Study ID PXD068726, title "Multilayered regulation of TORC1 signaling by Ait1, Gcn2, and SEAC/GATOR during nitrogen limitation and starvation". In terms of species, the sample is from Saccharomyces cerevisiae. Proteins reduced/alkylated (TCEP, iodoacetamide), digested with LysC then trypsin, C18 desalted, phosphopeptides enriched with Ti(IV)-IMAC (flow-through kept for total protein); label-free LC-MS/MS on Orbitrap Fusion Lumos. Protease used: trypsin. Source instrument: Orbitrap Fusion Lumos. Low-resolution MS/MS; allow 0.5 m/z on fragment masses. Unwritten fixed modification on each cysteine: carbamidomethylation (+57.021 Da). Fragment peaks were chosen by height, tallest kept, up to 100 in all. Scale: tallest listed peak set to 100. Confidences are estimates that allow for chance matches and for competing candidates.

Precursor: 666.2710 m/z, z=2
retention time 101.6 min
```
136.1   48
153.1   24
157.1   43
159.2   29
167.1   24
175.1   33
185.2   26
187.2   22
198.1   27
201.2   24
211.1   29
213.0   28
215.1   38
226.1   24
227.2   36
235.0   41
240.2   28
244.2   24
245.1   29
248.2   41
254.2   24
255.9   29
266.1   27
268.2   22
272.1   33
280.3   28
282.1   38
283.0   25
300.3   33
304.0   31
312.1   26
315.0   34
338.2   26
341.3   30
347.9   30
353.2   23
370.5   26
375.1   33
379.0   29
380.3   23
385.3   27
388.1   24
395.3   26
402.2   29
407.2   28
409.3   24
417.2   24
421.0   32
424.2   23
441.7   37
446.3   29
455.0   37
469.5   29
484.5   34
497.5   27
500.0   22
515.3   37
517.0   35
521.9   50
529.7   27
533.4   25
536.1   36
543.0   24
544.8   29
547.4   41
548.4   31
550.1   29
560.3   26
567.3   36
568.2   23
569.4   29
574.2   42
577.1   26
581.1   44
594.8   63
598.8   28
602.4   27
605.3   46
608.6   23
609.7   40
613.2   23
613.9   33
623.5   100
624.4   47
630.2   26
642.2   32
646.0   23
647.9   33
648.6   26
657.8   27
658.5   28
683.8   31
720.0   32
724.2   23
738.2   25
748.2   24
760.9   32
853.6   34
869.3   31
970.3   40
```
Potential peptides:
- VDS[+79.9663]PDDPFMTK - 90%
Monoisotopic mass: 1330.5152 Da; Error: +9.2 ppm; Share of listed intensity explained: 10%; Backbone bonds with an ion: 5 of 10; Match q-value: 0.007
Fragment assignments: 187.2 a2; 215.1 b2; 248.2 y2; 623.5 y5; 624.4 y5 iso1; 738.2 y6; 853.6 y7